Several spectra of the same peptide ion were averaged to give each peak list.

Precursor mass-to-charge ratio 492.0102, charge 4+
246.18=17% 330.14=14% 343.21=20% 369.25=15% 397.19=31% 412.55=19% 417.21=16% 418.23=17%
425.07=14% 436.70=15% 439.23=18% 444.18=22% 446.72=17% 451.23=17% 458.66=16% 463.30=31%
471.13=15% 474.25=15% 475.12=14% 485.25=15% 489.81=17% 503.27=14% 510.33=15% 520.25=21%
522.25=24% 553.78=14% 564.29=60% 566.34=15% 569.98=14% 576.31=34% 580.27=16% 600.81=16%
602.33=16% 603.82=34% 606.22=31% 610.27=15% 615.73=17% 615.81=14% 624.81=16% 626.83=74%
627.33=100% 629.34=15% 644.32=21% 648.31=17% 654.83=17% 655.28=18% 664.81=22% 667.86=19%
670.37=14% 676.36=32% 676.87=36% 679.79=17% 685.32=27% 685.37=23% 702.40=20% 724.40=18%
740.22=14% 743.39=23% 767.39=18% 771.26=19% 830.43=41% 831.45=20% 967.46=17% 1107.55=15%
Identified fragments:
ion	m/z
y2 +VK	246.18
y7	743.39
y8 +S	830.43
y9 +H	967.46
y11++ +LA	576.31
y12++ +T	626.83
y12+++	418.23
y13++ +V	676.36
y13+++	451.23
y16+++ +QDL	569.98
y17++++ +W	474.25
b14++	767.39
y13-NH3++	667.86
y14-NH3++	724.40
y12++ iso1	627.33
y13++ iso1	676.87
Putative IDs: {"AWQDLVTLAHSSSHSVVK": "high"}
Formula: C87H137N25O27; Calculated mass: 1964.0116 Da; Matched intensity: 35%; Bonds covered: 10 of 17

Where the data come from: Sample organism: Zea mays. For these spectra the fragmentation method was CID.